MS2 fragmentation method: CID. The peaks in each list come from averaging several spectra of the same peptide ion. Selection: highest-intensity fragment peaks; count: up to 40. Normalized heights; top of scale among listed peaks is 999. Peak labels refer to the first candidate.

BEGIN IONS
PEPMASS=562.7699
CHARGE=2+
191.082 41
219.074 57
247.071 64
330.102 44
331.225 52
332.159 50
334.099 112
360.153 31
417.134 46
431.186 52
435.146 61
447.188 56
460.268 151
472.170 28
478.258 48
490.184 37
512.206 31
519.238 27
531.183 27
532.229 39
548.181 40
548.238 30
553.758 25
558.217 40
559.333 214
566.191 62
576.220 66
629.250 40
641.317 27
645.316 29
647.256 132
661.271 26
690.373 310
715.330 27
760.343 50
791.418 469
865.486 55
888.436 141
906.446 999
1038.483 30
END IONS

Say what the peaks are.
mz,ion
331.225,y3
460.268,y4
559.333,y5
690.373,y6
791.418,y7
906.446,y8
519.238,y9++
219.074,b2
334.099,b3
435.146,b4
566.191,b5
888.436,y8-H2O
417.134,b4-H2O
548.181,b5-H2O
191.082,a2
553.758,precursor-H2O++
247.071,internal MD
332.159,internal TMV
360.153,internal MVE
431.186,internal MVEA
447.188,internal DTMV

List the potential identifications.
SMDTMVEALK (secure, 99%)

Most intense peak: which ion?
Identity of m/z 906.446: y8 - the last 8 residues (DTMVEALK), charge 1+.

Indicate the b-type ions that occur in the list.
b2, b3, b4 and b5.